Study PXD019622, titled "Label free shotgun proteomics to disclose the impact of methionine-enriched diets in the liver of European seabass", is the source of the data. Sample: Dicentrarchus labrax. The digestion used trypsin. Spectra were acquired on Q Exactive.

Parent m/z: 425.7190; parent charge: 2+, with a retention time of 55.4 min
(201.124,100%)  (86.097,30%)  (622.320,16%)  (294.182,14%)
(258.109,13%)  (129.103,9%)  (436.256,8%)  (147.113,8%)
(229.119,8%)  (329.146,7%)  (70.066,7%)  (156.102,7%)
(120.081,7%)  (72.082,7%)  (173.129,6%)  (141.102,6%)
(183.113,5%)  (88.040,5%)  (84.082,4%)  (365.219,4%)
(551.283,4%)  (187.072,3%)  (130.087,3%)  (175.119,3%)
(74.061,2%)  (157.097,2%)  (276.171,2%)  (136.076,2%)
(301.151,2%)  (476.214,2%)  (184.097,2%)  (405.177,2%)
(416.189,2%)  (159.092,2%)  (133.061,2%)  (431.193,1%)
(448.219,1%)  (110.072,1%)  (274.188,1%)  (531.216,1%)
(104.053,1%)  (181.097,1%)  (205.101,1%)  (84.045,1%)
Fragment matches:
147.11  y1
294.18  y2
365.22  y3
436.26  y4
551.28  y5
622.32  y6
229.12  b2
129.10  y1-H2O
130.09  y1-NH3
276.17  y2-H2O
88.04  a1
201.12  a2
187.07  internal AD
258.11  internal ADA
329.15  internal ADAA
405.18  internal DAAF
84.08  K-NH3 immonium
86.10  L/I immonium
120.08  F immonium
First choice: DIADAAFK
ID confidence: 99%
Theoretical neutral mass: 849.4232 Da; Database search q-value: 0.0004; Organism: Dicentrarchus labrax; Residues whose order the peaks leave open: D1-I2